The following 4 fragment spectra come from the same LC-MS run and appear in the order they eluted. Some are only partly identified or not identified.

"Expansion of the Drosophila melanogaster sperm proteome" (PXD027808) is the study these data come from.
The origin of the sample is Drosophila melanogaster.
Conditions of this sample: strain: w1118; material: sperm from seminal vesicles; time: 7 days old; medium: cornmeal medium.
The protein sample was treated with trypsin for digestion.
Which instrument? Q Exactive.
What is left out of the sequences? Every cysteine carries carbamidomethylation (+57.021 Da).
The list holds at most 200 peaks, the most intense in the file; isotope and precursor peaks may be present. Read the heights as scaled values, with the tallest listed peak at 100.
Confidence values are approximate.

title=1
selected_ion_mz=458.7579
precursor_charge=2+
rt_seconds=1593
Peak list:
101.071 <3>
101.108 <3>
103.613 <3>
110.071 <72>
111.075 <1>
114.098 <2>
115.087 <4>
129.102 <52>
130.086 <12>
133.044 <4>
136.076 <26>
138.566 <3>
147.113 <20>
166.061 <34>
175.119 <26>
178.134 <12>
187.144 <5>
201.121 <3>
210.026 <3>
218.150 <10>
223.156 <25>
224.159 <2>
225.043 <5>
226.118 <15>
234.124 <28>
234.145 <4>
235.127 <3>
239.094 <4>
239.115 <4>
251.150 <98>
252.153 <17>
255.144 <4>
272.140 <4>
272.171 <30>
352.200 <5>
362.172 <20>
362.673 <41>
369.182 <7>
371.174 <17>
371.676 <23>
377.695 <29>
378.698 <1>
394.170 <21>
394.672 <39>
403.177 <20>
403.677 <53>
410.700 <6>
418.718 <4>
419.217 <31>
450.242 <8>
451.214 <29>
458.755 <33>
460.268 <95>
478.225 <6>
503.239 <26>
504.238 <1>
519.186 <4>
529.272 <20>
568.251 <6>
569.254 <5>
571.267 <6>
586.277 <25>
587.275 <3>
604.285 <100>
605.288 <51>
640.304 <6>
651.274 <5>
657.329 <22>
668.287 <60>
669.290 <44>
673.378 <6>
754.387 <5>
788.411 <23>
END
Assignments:
| m/z | ion |
|---|---|
| 147.11 | y_1 +K |
| 218.15 | y_2 +A |
| 673.38 | y_6 |
| 788.41 | y_7 +D |
| 586.28 | b_5 |
| 129.10 | y_1-H2O |
| 130.09 | y_1-NH3 |
| 201.12 | y_2-NH3 |
| 226.12 | b_2-H2O |
| 101.11 | a_1 |
| 450.24 | prec-NH3^2+ |
| 458.76 | prec^2+ |
| 587.28 | b_5 isotope |
Match: KDVENLAK
Reliability: medium, 80%

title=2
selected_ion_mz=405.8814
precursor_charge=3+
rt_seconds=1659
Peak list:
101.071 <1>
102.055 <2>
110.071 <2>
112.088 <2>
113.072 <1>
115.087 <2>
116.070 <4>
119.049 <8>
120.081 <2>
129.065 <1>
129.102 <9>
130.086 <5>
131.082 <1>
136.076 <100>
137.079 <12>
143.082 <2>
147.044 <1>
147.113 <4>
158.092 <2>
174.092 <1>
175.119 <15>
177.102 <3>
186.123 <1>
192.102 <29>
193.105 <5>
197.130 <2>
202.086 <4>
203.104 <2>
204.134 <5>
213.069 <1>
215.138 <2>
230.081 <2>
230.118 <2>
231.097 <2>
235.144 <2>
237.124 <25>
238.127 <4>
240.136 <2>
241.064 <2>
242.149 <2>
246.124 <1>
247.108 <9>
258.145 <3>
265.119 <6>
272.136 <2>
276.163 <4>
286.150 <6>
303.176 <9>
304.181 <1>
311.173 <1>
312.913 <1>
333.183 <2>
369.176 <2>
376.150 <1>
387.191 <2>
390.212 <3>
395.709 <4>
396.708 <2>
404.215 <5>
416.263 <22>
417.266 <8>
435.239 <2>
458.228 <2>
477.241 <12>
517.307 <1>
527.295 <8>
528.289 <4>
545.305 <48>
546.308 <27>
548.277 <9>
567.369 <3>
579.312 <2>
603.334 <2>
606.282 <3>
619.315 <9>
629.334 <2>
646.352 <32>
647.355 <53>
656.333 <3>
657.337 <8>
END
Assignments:
| m/z | ion |
|---|---|
| 175.12 | y_1 +R |
| 390.21 | y_3 +TN |
| 477.24 | y_4 +S |
| 548.28 | y_5 +A |
| 619.32 | y_6 +A |
| 258.15 | b_2 +EK |
| 387.19 | b_3 +E |
| 158.09 | y_1-NH3 |
| 272.14 | y_2-NH3 |
| 230.12 | y_4-H2O^2+ |
| 240.14 | b_2-H2O |
| 369.18 | b_3-H2O |
| 579.31 | b_5-H2O |
| 102.06 | a_1 |
| 112.09 | immonium R-NH3 |
Match: EKEPIAASTNR
Reliability: fairly high, 90%
Explained intensity: 11%

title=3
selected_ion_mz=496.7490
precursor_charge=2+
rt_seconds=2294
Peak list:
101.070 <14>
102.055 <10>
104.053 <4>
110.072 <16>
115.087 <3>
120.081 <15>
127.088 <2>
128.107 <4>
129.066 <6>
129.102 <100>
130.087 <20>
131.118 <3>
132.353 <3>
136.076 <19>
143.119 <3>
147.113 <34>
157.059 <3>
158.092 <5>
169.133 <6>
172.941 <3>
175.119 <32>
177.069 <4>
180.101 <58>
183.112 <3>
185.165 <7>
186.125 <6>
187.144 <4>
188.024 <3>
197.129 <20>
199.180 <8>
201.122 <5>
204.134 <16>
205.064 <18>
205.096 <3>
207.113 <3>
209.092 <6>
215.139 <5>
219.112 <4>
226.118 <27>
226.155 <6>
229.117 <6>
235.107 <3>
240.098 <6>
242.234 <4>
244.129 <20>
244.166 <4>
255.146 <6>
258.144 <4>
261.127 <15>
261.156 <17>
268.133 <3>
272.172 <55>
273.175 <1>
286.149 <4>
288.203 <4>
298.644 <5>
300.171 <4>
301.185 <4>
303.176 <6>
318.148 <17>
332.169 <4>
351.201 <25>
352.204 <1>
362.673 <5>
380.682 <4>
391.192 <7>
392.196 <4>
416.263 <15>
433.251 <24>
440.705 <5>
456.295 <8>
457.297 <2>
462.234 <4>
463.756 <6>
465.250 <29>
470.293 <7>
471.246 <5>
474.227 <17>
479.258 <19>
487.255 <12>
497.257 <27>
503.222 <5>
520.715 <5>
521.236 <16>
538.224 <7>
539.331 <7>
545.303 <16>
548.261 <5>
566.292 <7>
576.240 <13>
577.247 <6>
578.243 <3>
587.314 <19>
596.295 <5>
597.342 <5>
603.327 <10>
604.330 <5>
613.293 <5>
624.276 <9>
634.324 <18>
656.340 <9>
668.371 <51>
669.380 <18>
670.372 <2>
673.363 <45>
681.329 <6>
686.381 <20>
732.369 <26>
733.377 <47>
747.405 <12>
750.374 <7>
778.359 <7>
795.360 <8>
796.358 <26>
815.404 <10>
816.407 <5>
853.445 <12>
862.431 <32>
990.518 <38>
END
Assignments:
| m/z | ion |
|---|---|
| 175.12 | y_1 +R |
| 272.17 | y_2 +P |
| 456.30 | y_4 +AI |
| 603.33 | y_5 +M[Oxidation] |
| 732.37 | y_6 +E |
| 261.13 | b_2 +LM[Oxidation] |
| 158.09 | y_1-NH3 |
| 255.15 | y_2-NH3 |
| 539.33 | y_5-CH4SO |
| 668.37 | y_6-CH4SO |
| 815.40 | y_7-CH4SO |
| 197.13 | b_2-CH4SO |
| 102.06 | immonium E |
| 104.05 | immonium M |
| 273.18 | y_2 isotope |
| 457.30 | y_4 isotope |
| 604.33 | y_5 isotope |
| 669.38 | y_6-CH4SO isotope |
| 816.41 | y_7-CH4SO isotope |
Match: LM[Oxidation]EM[Oxidation]AIPR
Reliability: medium, 75%
Further peaks fit a co-eluting peptide: M[Oxidation]GKNELDNSQFGK (3+, m/z 495.23): y_1 147.11, y_2 204.13, b_2 205.06, y_3 351.20, y_4 479.26, y_5 566.29, y_7 795.36

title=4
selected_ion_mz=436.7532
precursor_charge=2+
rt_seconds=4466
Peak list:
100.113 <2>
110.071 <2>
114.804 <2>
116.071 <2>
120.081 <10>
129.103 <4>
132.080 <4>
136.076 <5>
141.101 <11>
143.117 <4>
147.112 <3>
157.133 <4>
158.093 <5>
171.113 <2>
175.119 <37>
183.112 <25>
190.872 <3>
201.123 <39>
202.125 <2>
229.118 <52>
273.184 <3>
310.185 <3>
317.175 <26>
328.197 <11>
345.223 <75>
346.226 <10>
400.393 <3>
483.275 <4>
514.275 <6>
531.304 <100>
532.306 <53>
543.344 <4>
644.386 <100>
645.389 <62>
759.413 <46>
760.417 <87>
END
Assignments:
| m/z | ion |
|---|---|
| 175.12 | y_1 +R |
| 345.22 | y_3 +GL |
| 531.30 | y_4 +W |
| 644.39 | y_5 +L |
| 759.41 | y_6 +D |
| 229.12 | b_2 +LD |
| 158.09 | y_1-NH3 |
| 328.20 | y_3-NH3 |
| 514.28 | y_4-NH3 |
| 201.12 | a_2 |
| 143.12 | int. GL-CO |
| 171.11 | int. GL |
| 202.13 | a_2 isotope |
| 346.23 | y_3 isotope |
| 532.31 | y_4 isotope |
| 645.39 | y_5 isotope |
Match: LDLWGLR
Reliability: fairly high, 95%
Explained intensity: 74%